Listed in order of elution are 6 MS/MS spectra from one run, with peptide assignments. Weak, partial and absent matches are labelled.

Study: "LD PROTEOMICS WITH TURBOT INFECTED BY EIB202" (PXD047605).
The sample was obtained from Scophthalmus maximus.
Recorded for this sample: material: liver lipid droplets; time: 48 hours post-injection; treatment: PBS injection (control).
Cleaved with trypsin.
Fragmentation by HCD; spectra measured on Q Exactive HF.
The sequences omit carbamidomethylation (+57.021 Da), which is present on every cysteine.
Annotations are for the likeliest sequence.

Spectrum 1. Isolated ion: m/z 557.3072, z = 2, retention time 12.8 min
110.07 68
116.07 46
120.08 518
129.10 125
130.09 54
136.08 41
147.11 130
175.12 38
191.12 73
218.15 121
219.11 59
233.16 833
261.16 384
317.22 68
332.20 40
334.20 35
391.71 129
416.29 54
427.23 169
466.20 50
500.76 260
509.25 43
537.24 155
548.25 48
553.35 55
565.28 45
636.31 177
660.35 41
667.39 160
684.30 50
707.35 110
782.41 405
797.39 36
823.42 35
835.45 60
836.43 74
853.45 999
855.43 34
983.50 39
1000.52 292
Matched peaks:
* 110.07 = imm H
* 120.08 = imm F
* 129.10 = y1-H2O
* 130.09 = y1-NH3
* 147.11 = y1
* 191.12 = internal FA-CO
* 218.15 = y2
* 219.11 = internal FA
* 233.16 = a2
* 261.16 = b2
* 317.22 = y3
* 332.20 = b3
* 334.20 = y6++
* 391.71 = y7++
* 416.29 = y4
* 427.23 = y8++
* 466.20 = internal N[+0.9840]NHV
* 500.76 = y9++
* 553.35 = y5
* 667.39 = y6
* 782.41 = y7
* 797.39 = b7
* 836.43 = y8-NH3
* 853.45 = y8
* 983.50 = y9-NH3
* 1000.52 = y9
Ranking:
- IFAN[+0.9840]NHVVAK (prob. 98%)
Bond coverage: 9 of 9

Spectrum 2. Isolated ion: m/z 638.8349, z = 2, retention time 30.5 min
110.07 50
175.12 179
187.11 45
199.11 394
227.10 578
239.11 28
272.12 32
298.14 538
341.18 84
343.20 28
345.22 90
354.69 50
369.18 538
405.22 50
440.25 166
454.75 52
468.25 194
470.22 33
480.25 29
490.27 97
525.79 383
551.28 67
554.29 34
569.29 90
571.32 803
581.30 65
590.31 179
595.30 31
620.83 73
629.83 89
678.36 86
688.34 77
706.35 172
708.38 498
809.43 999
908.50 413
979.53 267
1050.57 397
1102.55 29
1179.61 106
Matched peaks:
* 110.07 = imm H
* 175.12 = y1
* 199.11 = a2
* 227.10 = b2
* 239.11 = internal TH
* 272.12 = internal EAA
* 298.14 = b3
* 341.18 = a4
* 343.20 = internal AAVT
* 345.22 = y3
* 354.69 = y6++
* 369.18 = b4
* 405.22 = y7++
* 440.25 = a5
* 454.75 = y8++
* 468.25 = b5
* 490.27 = y9++
* 525.79 = y10++
* 551.28 = b6-H2O
* 554.29 = y5-NH3
* 569.29 = b6
* 571.32 = y5
* 581.30 = y11-H2O++
* 590.31 = y11++
* 629.83 = p-H2O++
* 678.36 = a7
* 688.34 = b7-H2O
* 706.35 = b7
* 708.38 = y6
* 809.43 = y7
* 908.50 = y8
* 979.53 = y9
* 1050.57 = y10
* 1102.55 = b11
* 1179.61 = y11
Ranking:
- PEAAVTHPEAVR (prob. 99%)
Bond coverage: 9 of 11 | Termini: one end was not made by the enzyme

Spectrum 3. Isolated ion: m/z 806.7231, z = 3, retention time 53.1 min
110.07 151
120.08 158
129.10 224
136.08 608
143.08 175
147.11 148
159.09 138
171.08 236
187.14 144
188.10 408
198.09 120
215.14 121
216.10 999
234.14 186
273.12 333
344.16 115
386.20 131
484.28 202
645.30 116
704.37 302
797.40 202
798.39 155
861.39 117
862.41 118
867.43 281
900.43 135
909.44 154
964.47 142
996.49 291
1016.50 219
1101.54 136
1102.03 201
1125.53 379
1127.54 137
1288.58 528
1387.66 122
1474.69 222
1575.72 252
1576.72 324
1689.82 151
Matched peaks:
* 110.07 = imm H
* 129.10 = y1-H2O
* 136.08 = imm Y
* 147.11 = y1
* 187.14 = internal LT-CO
* 188.10 = a2
* 198.09 = b2-H2O
* 215.14 = internal LT
* 216.10 = b2
* 234.14 = y2
* 273.12 = b3
* 344.16 = internal SQQ
* 386.20 = b4
* 484.28 = y4
* 704.37 = y6
* 867.43 = y7
* 900.43 = y15-NH3++
* 964.47 = y16-NH3++
* 996.49 = y8
* 1016.50 = y17++
* 1101.54 = y19++
* 1125.53 = y9
* 1288.58 = y10
* 1387.66 = y11
* 1474.69 = y12
* 1575.72 = y13
* 1576.72 = y13 isotope
Ranking:
- NTGLSQQLTSVYEEYGYHISK isolated at M+1 (prob. 85%)
- NTGLSQQ[+0.9840]LTSVYEEYGYHISK (prob. 10%)
Bond coverage: 14 of 20

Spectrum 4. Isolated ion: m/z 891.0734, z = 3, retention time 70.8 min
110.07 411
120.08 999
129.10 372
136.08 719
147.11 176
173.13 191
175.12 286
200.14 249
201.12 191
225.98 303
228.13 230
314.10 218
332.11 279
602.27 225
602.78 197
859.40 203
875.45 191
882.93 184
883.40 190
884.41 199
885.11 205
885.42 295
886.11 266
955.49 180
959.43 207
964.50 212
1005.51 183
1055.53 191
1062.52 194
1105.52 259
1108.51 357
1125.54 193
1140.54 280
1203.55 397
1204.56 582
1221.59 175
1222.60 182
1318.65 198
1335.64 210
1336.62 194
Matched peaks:
* 110.07 = imm H
* 120.08 = imm F
* 129.10 = y1-H2O
* 147.11 = y1
* 314.10 = b3-H2O
* 332.11 = b3
* 602.27 = y11++
* 883.40 = b8
* 884.41 = p-H2O+++
* 1108.51 = b11
* 1203.55 = y11
* 1204.56 = y11 isotope
* 1221.59 = b12
* 1222.60 = b12 isotope
* 1335.64 = b13
Ranking:
- DDTLPGHFPGAINMPFTSFM[+15.9949]DASGK isolated at M+2 (prob. 85%)
Bond coverage: 7 of 24

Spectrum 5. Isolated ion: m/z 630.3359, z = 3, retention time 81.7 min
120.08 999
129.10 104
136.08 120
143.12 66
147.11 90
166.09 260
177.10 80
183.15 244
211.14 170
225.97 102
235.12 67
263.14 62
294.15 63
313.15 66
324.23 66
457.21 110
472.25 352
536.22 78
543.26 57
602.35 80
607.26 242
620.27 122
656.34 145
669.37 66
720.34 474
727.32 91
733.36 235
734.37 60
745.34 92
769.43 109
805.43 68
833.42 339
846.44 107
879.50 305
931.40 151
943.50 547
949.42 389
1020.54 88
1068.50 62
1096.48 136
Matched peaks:
* 129.10 = y1-H2O
* 136.08 = imm Y
* 147.11 = y1
* 183.15 = internal IP-CO
* 211.14 = internal IP
* 294.15 = y2
* 324.23 = internal LIP
* 457.21 = y3
* 472.25 = y7++
* 536.22 = b5
* 607.26 = b6
* 620.27 = y4
* 720.34 = b7
* 733.36 = y5
* 805.43 = a8
* 833.42 = b8
* 846.44 = y6
* 879.50 = y7-CH4SO
* 943.50 = y7
Ranking:
- MLM[+31.9898]GAAILIPLLYYM[+15.9949]K (prob. 55%)
- M[+31.9898]LMGAAILIPLLYYM[+15.9949]K (prob. 30%)

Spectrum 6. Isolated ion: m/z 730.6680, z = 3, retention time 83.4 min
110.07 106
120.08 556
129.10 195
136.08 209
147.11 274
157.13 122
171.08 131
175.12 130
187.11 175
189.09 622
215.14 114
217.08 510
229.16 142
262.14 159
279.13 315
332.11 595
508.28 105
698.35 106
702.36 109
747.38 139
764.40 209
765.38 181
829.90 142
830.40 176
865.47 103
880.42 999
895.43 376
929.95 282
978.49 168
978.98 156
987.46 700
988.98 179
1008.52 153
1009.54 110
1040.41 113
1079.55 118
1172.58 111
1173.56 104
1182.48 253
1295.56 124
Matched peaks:
* 120.08 = imm F
* 129.10 = y1-H2O
* 147.11 = y1
* 189.09 = a2
* 217.08 = b2
* 262.14 = y2
* 332.11 = b3
* 508.28 = y4
* 747.38 = y6-NH3
* 764.40 = y6
* 829.90 = y14++
* 830.40 = y14++ isotope
* 880.42 = y15++
* 895.43 = y7
* 929.95 = y16++
* 987.46 = y17++
* 1008.52 = y8
* 1040.41 = b9
* 1079.55 = y9
* 1182.48 = b11
* 1295.56 = b12
Ranking:
- SEDVTEDELAALMQQFVDK with a sodium ion in place of a proton (+21.982 Da); the site is not settled (prob. 90%)